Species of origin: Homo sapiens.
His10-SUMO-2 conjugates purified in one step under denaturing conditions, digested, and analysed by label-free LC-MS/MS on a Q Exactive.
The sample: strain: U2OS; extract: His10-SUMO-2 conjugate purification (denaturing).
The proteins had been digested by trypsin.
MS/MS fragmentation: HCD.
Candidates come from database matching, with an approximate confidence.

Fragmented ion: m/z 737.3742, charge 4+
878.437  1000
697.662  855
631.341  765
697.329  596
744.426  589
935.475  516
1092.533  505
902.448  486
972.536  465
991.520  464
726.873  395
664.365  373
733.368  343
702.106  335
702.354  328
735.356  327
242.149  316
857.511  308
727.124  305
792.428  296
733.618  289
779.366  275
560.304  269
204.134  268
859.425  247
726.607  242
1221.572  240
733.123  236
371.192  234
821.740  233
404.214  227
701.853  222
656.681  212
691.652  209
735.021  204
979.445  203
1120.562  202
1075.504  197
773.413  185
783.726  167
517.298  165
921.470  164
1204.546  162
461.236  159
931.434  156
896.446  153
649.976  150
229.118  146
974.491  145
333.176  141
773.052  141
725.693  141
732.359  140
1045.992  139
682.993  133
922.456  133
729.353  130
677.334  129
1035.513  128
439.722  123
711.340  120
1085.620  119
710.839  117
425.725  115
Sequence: (carb)-VVEINHEDLGHDHVSHLDILAVQEGK
Probability correct: 99%
Modified residues: carbamylation on the N-terminus | Molecular formula: C127H200N38O43 | Calculated mass: 2945.4631 Da | Error: +1.5 ppm | Intensity explained: 60% | Protein match: Zinc transporter ZIP10 (SLC39A10, Q9ULF5) | Position in protein: 96-121 | Taxon: Homo sapiens | Observed mass: 2945.468 Da | Residues whose order the peaks leave open: H6-D8, G10-H16, G25-K26
Fragment ions:
y2: 204.134
internal VE: 229.118
b2: 242.149
y3: 333.176
b3: 371.192
y4: 461.236
y5: 560.304
y6: 631.341
y18³⁺: 656.681
b18³⁺: 697.329
b18³⁺ 13C: 697.662
y25⁴⁺: 701.853
y25⁴⁺ 13C: 702.106
y25⁴⁺ 13C2: 702.354
precursor-NH3⁴⁺: 733.123
precursor-NH3⁴⁺ 13C: 733.368
precursor-NH3⁴⁺ 13C2: 733.618
b19³⁺: 735.021
b19³⁺ 13C: 735.356
y7: 744.426
y21³⁺: 783.726
y22³⁺: 821.740
y8: 857.511
y23³⁺: 859.425
y24³⁺: 902.448
b16²⁺: 931.434
y25³⁺: 935.475
y9: 972.536
b8: 979.445
b9-NH3: 1075.504
y10: 1085.620
b9: 1092.533